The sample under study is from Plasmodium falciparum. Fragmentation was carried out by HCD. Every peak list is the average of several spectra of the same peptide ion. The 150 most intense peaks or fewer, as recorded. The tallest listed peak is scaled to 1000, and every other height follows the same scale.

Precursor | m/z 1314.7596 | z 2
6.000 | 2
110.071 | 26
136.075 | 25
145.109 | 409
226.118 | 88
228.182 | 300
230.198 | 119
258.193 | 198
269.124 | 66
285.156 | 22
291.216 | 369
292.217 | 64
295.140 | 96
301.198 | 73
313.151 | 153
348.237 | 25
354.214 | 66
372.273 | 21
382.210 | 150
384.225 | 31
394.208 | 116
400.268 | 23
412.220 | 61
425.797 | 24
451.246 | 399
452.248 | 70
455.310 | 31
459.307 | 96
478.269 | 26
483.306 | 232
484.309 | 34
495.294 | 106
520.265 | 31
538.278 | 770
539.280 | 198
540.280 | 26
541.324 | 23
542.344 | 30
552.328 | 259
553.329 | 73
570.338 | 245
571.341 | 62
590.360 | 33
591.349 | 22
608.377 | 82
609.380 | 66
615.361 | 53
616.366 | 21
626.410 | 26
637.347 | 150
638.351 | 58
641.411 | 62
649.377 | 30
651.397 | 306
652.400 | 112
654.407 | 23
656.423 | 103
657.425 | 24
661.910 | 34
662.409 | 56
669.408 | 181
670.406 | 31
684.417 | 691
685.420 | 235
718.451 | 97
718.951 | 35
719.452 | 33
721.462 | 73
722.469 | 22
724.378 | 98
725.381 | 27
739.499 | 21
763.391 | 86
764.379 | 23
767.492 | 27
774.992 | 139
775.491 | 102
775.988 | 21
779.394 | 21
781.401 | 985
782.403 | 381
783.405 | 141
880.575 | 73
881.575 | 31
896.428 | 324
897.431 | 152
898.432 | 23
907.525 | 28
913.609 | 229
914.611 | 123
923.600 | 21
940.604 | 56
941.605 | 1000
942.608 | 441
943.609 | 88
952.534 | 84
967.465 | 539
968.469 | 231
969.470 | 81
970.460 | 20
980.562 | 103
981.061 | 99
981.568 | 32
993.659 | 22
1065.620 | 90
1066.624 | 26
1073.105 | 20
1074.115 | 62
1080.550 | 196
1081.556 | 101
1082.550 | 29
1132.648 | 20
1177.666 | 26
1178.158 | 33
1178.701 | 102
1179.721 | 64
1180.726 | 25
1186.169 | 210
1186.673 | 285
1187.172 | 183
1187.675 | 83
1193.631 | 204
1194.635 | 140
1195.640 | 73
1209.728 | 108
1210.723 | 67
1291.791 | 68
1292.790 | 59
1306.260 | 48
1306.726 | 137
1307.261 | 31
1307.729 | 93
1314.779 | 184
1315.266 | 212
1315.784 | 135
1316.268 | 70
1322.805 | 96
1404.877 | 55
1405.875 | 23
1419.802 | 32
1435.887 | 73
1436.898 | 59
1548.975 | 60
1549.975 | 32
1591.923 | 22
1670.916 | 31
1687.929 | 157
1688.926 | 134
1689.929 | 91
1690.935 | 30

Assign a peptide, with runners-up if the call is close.
[iTRAQ4plex]-LPQSVK[iTRAQ4plex]PGNIILIADGSVSC[Carbamidomethyl]K[iTRAQ4plex], 99%

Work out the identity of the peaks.
y1: 291.216
y2: 451.246
y3: 538.278
y4: 637.347
y5: 724.378
y6: 781.401
y7: 896.428
y8: 967.465
y9: 1080.550
y10: 1193.631
y11: 1306.726
y12: 1419.802
y15: 1687.929
y16++: 980.562
y20++: 1186.169
b1: 258.193
b3: 483.306
b4: 570.338
b5: 669.408
b6: 941.605
b9: 1209.728
b10: 1322.805
b10++: 661.910
b11: 1435.887
b11++: 718.451
b12: 1548.975
b12++: 774.992
y3-H2O: 520.265
y6-H2O: 763.391
y6-NH3: 764.379
y20-NH3++: 1177.666
b4-H2O: 552.328
b5-H2O: 651.397
b6-H2O: 923.600
a1: 230.198
a3: 455.310
a4: 542.344
a5: 641.411
a6: 913.609
p-NH3++: 1306.260
p++: 1314.779
int PQ: 226.118
int PGN: 269.124
int GNI: 285.156
int PQS-H2O: 295.140
int PQS: 313.151
int VK[iTRAQ4plex]: 372.273
int PGNI: 382.210
int PQSV: 412.220
int SVK[iTRAQ4plex]: 459.307
int PGNII: 495.294
int K[iTRAQ4plex]PGN: 541.324
int PGNIIL: 608.377
int PQSVK[iTRAQ4plex]: 684.417
cleaved tag: 145.109
y1 isotope: 292.217
y2 isotope: 452.248
b3 isotope: 484.309
y3 isotope: 539.280
y3 2nd isotope: 540.280
b4-H2O isotope: 553.329
b4 isotope: 571.341
int PGNIIL isotope: 609.380
y4 isotope: 638.351
b5-H2O isotope: 652.400
b5 isotope: 670.406
int PQSVK[iTRAQ4plex] isotope: 685.420
b11++ isotope: 718.951
b11++ 2nd isotope: 719.452
y5 isotope: 725.381
b12++ isotope: 775.491
b12++ 2nd isotope: 775.988
y6 isotope: 782.403
y6 2nd isotope: 783.405
y7 isotope: 897.431
y7 2nd isotope: 898.432
a6 isotope: 914.611
b6 isotope: 942.608
b6 2nd isotope: 943.609
y8 isotope: 968.469
y8 2nd isotope: 969.470
y8 3rd isotope: 970.460
y16++ isotope: 981.061
y16++ 2nd isotope: 981.568
y9 isotope: 1081.556
y9 2nd isotope: 1082.550
y20-NH3++ isotope: 1178.158
y20++ isotope: 1186.673
y20++ 2nd isotope: 1187.172
y20++ 3rd isotope: 1187.675
y10 isotope: 1194.635
y10 2nd isotope: 1195.640
b9 isotope: 1210.723
y11 isotope: 1307.729
p++ isotope: 1315.266
p++ 2nd isotope: 1315.784
p++ 3rd isotope: 1316.268
b11 isotope: 1436.898
b12 isotope: 1549.975
y15 isotope: 1688.926
y15 2nd isotope: 1689.929
y15 3rd isotope: 1690.935

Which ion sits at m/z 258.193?
Ion: b1. m/z: 258.193. Corresponds to the first residue (L), charge 1+.

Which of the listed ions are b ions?
b1, b3, b4, b5, b6, b9, b10, b11 and b12.

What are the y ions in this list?
y1, y2, y3, y4, y5, y6, y7, y8, y9, y10, y11, y12, y15, y16 and y20.